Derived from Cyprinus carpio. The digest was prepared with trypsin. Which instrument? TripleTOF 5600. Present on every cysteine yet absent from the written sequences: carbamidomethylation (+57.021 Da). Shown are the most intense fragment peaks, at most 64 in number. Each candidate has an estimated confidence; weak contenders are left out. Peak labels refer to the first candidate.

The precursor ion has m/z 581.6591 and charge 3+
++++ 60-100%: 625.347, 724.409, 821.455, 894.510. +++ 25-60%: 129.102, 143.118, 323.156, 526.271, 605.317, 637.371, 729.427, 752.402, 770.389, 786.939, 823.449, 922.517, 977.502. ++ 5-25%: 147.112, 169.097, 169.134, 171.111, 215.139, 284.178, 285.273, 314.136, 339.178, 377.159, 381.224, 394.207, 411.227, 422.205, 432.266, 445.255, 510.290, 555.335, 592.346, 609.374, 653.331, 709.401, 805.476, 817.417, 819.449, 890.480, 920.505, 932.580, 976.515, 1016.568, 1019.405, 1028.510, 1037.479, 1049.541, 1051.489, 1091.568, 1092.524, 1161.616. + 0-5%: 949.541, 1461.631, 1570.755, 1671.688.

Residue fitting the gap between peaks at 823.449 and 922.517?
The distance between the peaks is 99.068, which fits the residue mass of valine (V), 99.068.

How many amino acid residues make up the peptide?
A total of 18 residues.

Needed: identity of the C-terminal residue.
K (lysine).

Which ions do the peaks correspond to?
- y1-H2O, 129.102
- a2, 143.118
- y1, 147.112
- int. PA, 169.097
- b2, 171.111
- y9 2+, 411.227
- b10 2+, 510.290
- y6, 526.271
- y7, 625.347
- b7, 709.401
- y8, 724.409
- y15 2+, 729.427
- y16 2+, 786.939
- y9, 821.455
- b8, 823.449
- b9, 922.517

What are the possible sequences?
1. GLDPARVNVPVVGGHAGK (prob. 99%)

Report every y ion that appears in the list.
y1, y6, y7, y8, y9, y15 and y16.